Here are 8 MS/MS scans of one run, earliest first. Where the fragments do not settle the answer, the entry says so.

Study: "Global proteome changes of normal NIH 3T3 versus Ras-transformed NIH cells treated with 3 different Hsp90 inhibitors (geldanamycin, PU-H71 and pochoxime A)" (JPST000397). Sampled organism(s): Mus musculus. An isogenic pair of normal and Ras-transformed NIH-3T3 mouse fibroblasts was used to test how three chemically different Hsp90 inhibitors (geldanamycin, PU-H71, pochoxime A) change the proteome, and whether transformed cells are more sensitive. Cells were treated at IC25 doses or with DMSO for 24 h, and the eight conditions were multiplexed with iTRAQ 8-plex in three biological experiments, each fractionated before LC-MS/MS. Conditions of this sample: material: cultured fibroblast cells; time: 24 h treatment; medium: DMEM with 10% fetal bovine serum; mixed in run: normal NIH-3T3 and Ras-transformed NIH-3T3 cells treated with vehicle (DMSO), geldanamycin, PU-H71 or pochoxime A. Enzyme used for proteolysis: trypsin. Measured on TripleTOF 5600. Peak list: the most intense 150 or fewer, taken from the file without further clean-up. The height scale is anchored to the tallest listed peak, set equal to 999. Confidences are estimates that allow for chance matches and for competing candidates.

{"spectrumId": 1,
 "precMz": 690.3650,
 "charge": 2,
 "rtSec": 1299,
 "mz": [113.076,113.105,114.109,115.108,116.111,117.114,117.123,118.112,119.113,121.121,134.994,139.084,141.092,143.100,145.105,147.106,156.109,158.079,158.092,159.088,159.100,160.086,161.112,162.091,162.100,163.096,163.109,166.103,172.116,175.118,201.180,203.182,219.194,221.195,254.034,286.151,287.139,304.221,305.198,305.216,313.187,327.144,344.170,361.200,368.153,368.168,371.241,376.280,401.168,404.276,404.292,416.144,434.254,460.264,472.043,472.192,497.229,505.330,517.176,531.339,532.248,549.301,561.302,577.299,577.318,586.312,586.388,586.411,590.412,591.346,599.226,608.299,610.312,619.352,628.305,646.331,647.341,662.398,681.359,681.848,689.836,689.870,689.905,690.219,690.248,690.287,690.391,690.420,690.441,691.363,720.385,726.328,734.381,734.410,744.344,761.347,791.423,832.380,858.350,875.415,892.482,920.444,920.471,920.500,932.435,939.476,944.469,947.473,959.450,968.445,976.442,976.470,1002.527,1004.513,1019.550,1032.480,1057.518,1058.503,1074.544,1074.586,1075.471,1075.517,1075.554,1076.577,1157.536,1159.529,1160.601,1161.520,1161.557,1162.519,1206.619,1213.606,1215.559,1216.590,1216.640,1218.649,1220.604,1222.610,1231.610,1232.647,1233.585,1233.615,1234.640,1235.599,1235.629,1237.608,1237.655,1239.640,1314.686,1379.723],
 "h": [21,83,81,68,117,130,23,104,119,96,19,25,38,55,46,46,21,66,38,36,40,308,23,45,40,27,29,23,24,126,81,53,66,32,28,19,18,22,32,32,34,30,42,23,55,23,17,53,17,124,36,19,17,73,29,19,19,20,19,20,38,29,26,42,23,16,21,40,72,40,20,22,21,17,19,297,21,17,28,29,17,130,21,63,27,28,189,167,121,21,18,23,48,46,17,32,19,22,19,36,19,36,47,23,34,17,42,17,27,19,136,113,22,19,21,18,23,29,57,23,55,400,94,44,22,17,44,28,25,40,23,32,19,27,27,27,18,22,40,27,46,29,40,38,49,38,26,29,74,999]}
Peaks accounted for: 113.105 is reporter | 114.109 is reporter | 115.108 is reporter | 116.111 is reporter | 117.114 is reporter | 118.112 is reporter | 119.113 is reporter | 121.121 is reporter | 158.092 is y1-17 | 175.118 is y1 | 286.151 is y4-18^2+ | 305.216 is intact tag | 344.170 is y2-17 | 361.200 is y2 | 376.280 is a1 | 401.168 is DGEV internal | 404.276 is b1 | 416.144 is NDGE internal | 460.264 is y3 | 505.330 is b2 | 646.331 is y5 | 681.359 is precursor-18^2+ | 681.848 is precursor-17^2+ | 734.410 is b4 | 744.344 is y6-17 | 761.347 is y6 | 791.423 is b5 | 875.415 is y7 | 920.471 is b6 | 976.442 is y8 | 1019.550 is b7 | 1379.723 is precursor
Call: (itraq8)-VTNDGEVWR, probability 99%

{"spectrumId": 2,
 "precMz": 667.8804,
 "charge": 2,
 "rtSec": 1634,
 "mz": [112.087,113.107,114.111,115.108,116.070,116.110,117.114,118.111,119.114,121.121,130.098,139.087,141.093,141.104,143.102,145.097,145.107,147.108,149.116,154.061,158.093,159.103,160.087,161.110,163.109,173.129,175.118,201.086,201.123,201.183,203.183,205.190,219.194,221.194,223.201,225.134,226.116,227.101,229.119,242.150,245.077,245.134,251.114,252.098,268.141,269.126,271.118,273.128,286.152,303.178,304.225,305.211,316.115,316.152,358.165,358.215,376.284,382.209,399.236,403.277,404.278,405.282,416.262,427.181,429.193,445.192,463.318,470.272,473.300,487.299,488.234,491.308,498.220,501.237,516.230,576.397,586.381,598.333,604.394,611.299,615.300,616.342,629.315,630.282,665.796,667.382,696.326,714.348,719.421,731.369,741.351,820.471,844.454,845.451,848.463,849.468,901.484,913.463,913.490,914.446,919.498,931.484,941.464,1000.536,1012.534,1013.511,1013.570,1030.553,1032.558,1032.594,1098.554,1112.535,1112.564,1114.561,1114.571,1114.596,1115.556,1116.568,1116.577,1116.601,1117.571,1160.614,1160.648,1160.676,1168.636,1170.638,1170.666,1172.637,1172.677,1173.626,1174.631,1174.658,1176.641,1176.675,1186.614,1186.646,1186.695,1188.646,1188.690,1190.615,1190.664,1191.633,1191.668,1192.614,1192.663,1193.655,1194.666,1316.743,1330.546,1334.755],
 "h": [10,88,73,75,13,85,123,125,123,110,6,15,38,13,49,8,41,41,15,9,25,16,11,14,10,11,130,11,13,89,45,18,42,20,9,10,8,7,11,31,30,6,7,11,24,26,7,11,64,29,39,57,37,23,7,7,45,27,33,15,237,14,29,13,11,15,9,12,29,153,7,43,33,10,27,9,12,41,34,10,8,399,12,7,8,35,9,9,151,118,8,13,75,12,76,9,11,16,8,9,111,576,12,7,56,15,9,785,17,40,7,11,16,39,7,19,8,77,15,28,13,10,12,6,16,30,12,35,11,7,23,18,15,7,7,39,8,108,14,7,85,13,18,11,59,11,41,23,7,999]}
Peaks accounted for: 112.087 is R-17 immonium | 113.107 is reporter | 114.111 is reporter | 115.108 is reporter | 116.110 is reporter | 117.114 is reporter | 118.111 is reporter | 119.114 is reporter | 121.121 is reporter | 158.093 is y1-17 | 173.129 is SL-28 internal | 175.118 is y1 | 201.086 is EA internal | 201.123 is SL internal | 229.119 is LD internal | 242.150 is LQ internal | 245.077 is DE internal | 286.152 is y2-17 | 303.178 is y2 | 305.211 is intact tag | 316.115 is DEA internal | 316.152 is SLD internal | 376.284 is a1 | 399.236 is y3-17 | 404.278 is b1 | 405.282 is b1 isotope | 416.262 is y3 | 445.192 is SLDE internal | 463.318 is a2 | 470.272 is y4-17 | 473.300 is b2-18 | 487.299 is y4 | 491.308 is b2 | 576.397 is a3 | 586.381 is b3-18 | 598.333 is y5-18 | 604.394 is b3 | 616.342 is y5 | 714.348 is y6-17 | 719.421 is b4 | 731.369 is y6 | 820.471 is a5 | 844.454 is y7 | 845.451 is y7 isotope | 848.463 is b5 | 849.468 is b5 isotope | 901.484 is b6-18 | 913.463 is y8-18 | 914.446 is y8-17 | 919.498 is b6 | 931.484 is y8 | 1032.594 is b7 | 1160.648 is b8 | 1334.755 is precursor
Call: (itraq8)-VSLDEALQR, probability 99%

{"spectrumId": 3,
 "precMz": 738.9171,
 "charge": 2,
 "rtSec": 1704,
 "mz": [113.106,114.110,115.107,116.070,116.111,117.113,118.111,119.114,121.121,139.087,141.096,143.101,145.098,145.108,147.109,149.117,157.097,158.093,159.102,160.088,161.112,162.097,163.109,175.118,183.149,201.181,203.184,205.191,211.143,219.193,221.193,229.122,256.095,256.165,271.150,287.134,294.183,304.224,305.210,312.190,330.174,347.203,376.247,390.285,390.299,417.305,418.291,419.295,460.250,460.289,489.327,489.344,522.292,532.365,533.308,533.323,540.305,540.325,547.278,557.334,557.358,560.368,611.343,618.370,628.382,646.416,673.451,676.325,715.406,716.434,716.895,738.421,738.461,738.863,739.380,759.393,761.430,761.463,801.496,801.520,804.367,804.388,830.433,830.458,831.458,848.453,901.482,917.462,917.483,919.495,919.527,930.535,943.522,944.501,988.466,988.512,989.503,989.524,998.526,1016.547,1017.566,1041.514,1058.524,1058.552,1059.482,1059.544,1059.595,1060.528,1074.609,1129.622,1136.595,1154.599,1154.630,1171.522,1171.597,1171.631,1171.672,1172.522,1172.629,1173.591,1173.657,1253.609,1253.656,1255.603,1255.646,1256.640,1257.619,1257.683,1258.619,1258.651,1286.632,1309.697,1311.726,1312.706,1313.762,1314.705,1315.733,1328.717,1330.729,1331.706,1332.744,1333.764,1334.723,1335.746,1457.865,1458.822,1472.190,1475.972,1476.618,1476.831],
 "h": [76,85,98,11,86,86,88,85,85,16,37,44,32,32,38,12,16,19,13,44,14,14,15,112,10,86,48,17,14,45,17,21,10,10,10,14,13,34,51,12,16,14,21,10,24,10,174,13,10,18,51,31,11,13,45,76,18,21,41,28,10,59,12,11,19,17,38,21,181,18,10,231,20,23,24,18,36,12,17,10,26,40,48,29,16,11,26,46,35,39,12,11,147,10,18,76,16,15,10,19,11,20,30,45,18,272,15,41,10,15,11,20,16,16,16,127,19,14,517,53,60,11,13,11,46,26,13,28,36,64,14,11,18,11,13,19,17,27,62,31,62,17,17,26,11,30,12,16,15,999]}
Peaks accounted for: 113.106 is reporter | 114.110 is reporter | 115.107 is reporter | 116.111 is reporter | 117.113 is reporter | 118.111 is reporter | 119.114 is reporter | 121.121 is reporter | 158.093 is y1-17 | 175.118 is y1 | 256.165 is AAI internal | 287.134 is y2-17 | 305.210 is intact tag | 390.299 is a1 | 418.291 is b1 | 419.295 is b1 isotope | 460.250 is y4 | 489.327 is b2 | 532.365 is a3 | 547.278 is y5 | 560.368 is b3 | 673.451 is b4 | 676.325 is y6 | 801.520 is b5 | 804.388 is y7 | 917.462 is y8 | 930.535 is b6 | 988.512 is y9 | 1017.566 is b7 | 1041.514 is y10-18 | 1059.544 is y10 | 1074.609 is b8 | 1173.657 is b9 | 1476.831 is precursor
Call: (itraq8)-LAAIQESGVER, probability 98%
Probable second peptide in the scan: (itraq8)-LDIDSAPITAR [z=2] - 347.203 is y3 | 460.289 is y4 | 533.323 is b2 | 557.334 is y5 | 715.406 is y7 | 761.430 is b4 | 830.433 is y8 | 919.495 is b6 | 943.522 is y9 | 1016.547 is b7

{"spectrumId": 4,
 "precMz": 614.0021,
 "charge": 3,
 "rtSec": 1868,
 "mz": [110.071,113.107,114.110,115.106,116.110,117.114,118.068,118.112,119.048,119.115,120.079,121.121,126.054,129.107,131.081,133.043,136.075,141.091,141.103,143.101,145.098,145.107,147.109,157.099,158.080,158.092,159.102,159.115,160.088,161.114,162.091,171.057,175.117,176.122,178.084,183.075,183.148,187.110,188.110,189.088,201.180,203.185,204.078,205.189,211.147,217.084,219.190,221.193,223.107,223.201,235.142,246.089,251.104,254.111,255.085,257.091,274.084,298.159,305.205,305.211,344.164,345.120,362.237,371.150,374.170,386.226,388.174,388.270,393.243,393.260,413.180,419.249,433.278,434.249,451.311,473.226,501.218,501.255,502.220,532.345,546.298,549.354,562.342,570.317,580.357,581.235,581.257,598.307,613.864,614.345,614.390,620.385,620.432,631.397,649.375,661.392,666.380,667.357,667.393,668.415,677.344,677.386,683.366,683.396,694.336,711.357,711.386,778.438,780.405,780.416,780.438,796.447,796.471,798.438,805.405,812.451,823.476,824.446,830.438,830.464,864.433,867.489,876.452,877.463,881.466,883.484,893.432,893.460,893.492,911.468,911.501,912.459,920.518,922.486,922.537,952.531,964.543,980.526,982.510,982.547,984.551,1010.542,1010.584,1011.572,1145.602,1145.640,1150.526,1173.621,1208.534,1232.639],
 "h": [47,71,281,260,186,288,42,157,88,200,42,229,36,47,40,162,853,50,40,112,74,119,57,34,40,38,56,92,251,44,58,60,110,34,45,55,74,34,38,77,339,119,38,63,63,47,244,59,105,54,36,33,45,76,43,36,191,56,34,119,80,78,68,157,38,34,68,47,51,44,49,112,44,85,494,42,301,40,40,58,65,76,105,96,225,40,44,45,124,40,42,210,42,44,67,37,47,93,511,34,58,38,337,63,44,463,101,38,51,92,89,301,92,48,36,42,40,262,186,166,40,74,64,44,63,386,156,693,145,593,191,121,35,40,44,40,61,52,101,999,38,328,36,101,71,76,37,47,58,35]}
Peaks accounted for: 113.107 is reporter | 114.110 is reporter | 115.106 is reporter | 116.110 is reporter | 117.114 is reporter | 118.112 is reporter | 119.115 is reporter | 121.121 is reporter | 133.043 is C(cam) immonium | 136.075 is Y immonium | 223.107 is YS-28 internal | 246.089 is a2 | 251.104 is YS internal | 274.084 is b2 | 305.211 is intact tag | 345.120 is b3 | 388.174 is C(cam)AR internal | 451.311 is y1 | 473.226 is a4 | 501.218 is b4 | 502.220 is b4 isotope | 562.342 is y2-18 | 580.357 is y2 | 581.257 is b5-17 | 649.375 is y3-18 | 661.392 is y9-18^2+ | 667.393 is y3 | 683.366 is a6 | 694.336 is b6-17 | 711.357 is b6 | 796.447 is a7 | 812.451 is y4-18 | 824.446 is b7 | 830.464 is y4 | 883.484 is a8 | 893.460 is b8-18 | 911.468 is b8 | 911.501 is y5-18 | 982.547 is a9 | 1010.542 is b9 | 1145.602 is a10 | 1173.621 is b10
Call: (ac)-AC(cam)ARPLISVYSEK(itraq8), probability 99%

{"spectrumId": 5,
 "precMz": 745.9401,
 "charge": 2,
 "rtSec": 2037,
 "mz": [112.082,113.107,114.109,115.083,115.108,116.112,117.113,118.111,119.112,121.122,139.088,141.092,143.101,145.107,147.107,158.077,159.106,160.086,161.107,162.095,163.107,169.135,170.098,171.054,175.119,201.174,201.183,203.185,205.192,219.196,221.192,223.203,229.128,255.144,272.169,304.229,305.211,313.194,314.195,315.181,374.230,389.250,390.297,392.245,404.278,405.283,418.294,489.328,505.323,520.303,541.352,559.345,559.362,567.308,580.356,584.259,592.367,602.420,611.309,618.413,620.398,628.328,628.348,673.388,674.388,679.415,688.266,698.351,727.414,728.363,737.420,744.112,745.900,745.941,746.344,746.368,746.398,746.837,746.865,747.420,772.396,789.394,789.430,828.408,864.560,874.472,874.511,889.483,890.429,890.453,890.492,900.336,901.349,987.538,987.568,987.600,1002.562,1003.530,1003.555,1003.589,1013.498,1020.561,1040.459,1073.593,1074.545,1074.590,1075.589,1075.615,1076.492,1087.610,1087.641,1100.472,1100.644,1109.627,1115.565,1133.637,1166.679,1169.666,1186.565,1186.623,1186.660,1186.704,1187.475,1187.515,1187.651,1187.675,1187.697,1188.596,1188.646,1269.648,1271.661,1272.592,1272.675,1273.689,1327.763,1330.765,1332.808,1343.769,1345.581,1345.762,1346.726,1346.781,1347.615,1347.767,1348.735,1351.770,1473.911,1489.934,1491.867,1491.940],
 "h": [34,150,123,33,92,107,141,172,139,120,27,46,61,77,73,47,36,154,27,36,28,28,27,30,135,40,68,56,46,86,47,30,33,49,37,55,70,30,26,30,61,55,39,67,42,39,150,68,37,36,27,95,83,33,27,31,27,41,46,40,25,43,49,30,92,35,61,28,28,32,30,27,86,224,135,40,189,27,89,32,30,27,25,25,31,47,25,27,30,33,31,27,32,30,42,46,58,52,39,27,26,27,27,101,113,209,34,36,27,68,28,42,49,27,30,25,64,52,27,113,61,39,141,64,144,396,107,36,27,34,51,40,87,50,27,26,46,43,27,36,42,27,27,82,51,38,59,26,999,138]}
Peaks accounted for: 113.107 is reporter | 114.109 is reporter | 115.108 is reporter | 116.112 is reporter | 117.113 is reporter | 118.111 is reporter | 119.112 is reporter | 121.122 is reporter | 175.119 is y1 | 229.128 is y2-17 | 305.211 is intact tag | 390.297 is a1 | 418.294 is b1 | 489.328 is b2 | 541.352 is y5-18 | 559.362 is y5 | 602.420 is b3 | 673.388 is y6 | 737.420 is precursor-17^2+ | 745.941 is precursor^2+ | 889.483 is y8 | 1002.562 is y9 | 1073.593 is y10
Call: (itraq8)-IALTDNSLIAR, probability 90%

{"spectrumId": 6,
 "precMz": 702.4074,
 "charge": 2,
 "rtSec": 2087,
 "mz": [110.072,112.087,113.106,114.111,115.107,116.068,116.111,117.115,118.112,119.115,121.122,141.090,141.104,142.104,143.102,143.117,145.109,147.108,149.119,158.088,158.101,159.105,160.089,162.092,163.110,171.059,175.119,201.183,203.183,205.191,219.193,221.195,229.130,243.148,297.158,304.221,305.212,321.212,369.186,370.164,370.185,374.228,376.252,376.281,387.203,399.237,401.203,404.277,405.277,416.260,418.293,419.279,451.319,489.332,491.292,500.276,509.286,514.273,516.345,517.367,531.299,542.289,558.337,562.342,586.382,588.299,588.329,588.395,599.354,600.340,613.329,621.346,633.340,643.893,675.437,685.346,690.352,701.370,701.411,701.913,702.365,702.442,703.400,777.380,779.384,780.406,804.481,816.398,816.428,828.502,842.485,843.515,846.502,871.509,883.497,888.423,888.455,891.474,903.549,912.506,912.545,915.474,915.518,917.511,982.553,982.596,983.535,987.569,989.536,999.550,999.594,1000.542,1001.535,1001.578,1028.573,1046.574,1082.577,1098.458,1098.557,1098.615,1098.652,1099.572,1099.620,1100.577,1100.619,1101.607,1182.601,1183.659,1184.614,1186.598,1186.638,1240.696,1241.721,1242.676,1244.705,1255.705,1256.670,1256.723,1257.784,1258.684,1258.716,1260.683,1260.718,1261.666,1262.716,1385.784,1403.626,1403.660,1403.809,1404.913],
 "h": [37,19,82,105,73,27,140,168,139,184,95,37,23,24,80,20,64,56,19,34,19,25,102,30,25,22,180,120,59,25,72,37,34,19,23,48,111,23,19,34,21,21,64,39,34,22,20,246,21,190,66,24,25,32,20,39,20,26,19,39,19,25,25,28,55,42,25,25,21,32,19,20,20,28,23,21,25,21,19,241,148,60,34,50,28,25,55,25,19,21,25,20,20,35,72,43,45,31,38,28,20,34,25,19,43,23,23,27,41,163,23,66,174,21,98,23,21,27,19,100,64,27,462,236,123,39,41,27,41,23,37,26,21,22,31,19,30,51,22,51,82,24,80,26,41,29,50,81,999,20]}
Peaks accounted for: 112.087 is R-17 immonium | 113.106 is reporter | 114.111 is reporter | 115.107 is reporter | 116.111 is reporter | 117.115 is reporter | 118.112 is reporter | 119.115 is reporter | 121.122 is reporter | 175.119 is y1 | 305.212 is intact tag | 376.252 is b1 | 489.332 is b2 | 558.337 is y5 | 588.395 is b3 | 816.428 is y7 | 846.502 is b5 | 915.474 is y8 | 917.511 is b6 | 1028.573 is y9 | 1403.809 is precursor
Call: (itraq8)-ALVEEALAQR, probability 60%; (itraq8)-VSALEVLPDR with an M+1 precursor, probability 15%
The evidence is split between these peptides.

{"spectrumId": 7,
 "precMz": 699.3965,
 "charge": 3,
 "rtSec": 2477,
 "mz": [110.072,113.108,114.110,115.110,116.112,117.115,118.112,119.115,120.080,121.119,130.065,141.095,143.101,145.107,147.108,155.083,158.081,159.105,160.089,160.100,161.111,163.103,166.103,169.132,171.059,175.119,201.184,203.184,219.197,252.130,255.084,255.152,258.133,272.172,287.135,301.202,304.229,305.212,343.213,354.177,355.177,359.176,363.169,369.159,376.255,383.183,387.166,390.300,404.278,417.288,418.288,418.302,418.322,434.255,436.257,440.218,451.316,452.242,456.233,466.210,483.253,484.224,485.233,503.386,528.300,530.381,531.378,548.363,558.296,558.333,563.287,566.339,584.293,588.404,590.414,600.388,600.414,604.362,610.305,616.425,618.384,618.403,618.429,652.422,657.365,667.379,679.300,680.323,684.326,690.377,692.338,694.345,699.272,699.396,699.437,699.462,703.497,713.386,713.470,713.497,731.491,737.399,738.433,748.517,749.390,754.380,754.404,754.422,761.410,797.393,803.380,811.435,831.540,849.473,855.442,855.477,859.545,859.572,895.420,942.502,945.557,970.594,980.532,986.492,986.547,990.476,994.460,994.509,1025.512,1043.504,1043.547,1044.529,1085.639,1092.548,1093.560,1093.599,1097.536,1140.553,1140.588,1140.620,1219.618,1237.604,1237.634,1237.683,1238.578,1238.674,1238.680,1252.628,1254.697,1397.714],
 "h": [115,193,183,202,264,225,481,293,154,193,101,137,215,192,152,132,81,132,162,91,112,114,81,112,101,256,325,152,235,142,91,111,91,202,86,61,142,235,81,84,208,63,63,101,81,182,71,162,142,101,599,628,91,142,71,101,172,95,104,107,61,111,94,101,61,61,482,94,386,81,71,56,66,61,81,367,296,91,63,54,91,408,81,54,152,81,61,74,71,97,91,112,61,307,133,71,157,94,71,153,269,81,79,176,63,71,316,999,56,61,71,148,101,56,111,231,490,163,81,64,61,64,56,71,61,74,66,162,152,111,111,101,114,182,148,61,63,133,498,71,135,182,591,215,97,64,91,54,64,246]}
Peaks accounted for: 113.108 is reporter | 114.110 is reporter | 115.110 is reporter | 116.112 is reporter | 117.115 is reporter | 118.112 is reporter | 119.115 is reporter | 121.119 is reporter | 175.119 is y1 | 272.172 is y2 | 287.135 is SQA internal | 305.212 is intact tag | 343.213 is y3 | 390.300 is a1 | 418.302 is b1 | 436.257 is LQPP internal | 483.253 is PVSQA internal | 484.224 is PPGMT internal | 503.386 is a2 | 531.378 is b2 | 558.296 is y5 | 590.414 is a3 | 600.414 is b3-18 | 610.305 is y12-18^2+ | 618.403 is b3 | 657.365 is y6 | 699.396 is precursor^3+ | 703.497 is a4 | 713.497 is b4-18 | 731.491 is b4 | 737.399 is y7-17 | 754.422 is y7 | 855.477 is y8 | 859.545 is b5 | 986.492 is y9 | 1025.512 is y10-18 | 1043.547 is y10 | 1140.588 is y11 | 1219.618 is y12-18 | 1237.634 is y12
Call: (itraq8)-LLSLQPPGMTPVSQAPR, probability 99%

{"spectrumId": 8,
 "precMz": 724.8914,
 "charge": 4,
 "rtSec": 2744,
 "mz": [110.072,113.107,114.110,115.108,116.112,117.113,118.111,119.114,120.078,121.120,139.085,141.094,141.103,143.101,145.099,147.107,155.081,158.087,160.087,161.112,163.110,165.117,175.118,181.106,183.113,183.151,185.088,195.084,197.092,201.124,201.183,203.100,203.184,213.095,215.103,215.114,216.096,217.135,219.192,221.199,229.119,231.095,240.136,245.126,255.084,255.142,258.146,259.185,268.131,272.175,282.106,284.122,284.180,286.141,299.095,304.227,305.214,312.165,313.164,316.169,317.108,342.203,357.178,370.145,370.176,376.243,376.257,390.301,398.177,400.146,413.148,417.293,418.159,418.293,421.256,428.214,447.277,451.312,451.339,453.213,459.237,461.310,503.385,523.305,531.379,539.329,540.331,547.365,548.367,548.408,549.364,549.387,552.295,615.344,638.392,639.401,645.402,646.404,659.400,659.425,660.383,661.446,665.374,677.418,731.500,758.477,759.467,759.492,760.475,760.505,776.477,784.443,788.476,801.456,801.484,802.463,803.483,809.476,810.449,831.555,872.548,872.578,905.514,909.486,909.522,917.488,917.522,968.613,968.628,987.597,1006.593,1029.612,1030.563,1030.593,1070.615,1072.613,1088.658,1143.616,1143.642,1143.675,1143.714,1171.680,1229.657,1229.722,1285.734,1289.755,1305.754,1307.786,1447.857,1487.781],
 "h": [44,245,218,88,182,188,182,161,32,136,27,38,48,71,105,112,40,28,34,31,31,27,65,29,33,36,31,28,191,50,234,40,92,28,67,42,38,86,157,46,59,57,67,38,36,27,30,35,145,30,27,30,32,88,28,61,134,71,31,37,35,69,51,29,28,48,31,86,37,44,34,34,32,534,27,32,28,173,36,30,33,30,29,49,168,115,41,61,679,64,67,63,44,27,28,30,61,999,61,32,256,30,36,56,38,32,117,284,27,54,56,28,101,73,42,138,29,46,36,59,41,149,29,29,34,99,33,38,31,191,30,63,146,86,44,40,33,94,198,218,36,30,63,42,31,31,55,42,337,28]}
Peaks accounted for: 113.107 is reporter | 114.110 is reporter | 115.108 is reporter | 116.112 is reporter | 117.113 is reporter | 118.111 is reporter | 119.114 is reporter | 121.120 is reporter | 305.214 is intact tag | 317.108 is GSGD internal | 342.203 is IDI internal | 390.301 is a1 | 418.293 is b1 | 451.312 is y1 | 503.385 is a2 | 531.379 is b2 | 548.367 is y2 | 646.404 is b3 | 659.400 is y3-18 | 660.383 is y3-17 | 677.418 is y3 | 758.477 is y4-18 | 759.467 is y4-17 | 759.492 is b4 | 760.475 is y4-17 isotope | 776.477 is y4 | 872.578 is b5 | 905.514 is y5 | 987.597 is b6 | 1070.615 is b7-18 | 1088.658 is b7 | 1171.680 is b8-18 | 1487.781 is b12-18
Call: (itraq8)-IIDIIDTTGSGDVNTATEVEPK(itraq8), probability 99%